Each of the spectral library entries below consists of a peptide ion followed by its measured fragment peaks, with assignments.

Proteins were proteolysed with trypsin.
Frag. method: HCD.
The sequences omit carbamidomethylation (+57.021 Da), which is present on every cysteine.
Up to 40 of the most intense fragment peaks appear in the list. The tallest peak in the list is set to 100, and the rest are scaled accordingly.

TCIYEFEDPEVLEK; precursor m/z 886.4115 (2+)
119.082	31
120.081	33 "immonium F"
129.102	15 "y(1)-H2O"
136.075	24 "immonium Y"
147.113	16 "y(1)"
155.082	12
175.118	12
183.149	14
189.087	12
229.119	19 "internal EV"
234.090	13 "a(2)"
262.085	100 "b(2)"
284.161	36
326.172	13 "internal PEV"
327.168	12
373.210	14
375.169	41 "b(3)"
396.097	16
474.265	13
560.355	13
583.781	12
714.405	61 "y(6)"
829.429	16 "y(7)"
854.917	16
917.512	14
922.416	14
958.463	12 "y(8)"
1001.498	16
1029.608	13
1030.606	19
1105.543	28 "y(9)"
1106.532	13
1132.556	28
1177.632	20
1233.669	13
1234.617	35
1235.601	21
1266.599	14
1397.658	26 "y(11)"
1445.649	17
Reliability: 0.99

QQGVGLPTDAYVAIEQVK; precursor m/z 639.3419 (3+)
120.081	43
129.102	20 "y(1)-H2O"
130.086	12 "y(1)-NH3"
133.061	21
136.075	100 "immonium Y"
143.118	27 "internal GL-CO"
147.112	18 "y(1)"
157.097	10 "internal GV"
157.134	11 "internal AI-CO"
171.112	10 "internal GL"
173.128	9
175.119	10
185.128	14 "internal AI"
199.180	10
201.123	33
207.113	10
229.118	17
235.146	12
244.166	18
255.109	11
274.120	10
296.124	15 "internal PTD-H2O"
303.315	10
314.134	22 "internal PTD"
326.117	19
374.240	10 "y(3)"
385.171	13 "internal PTDA"
453.208	12 "b(5)-NH3"
503.284	11 "y(4)"
565.314	11 "b(6)-H2O"
566.297	17 "b(6)-NH3"
583.318	22 "b(6)"
616.373	31 "y(5)"
687.406	50 "y(6)"
752.401	11 "y(14)^2"
786.471	29 "y(7)"
949.517	17 "y(8)"
961.511	15
967.474	12 "b(10)"
980.499	14
Reliability: 0.99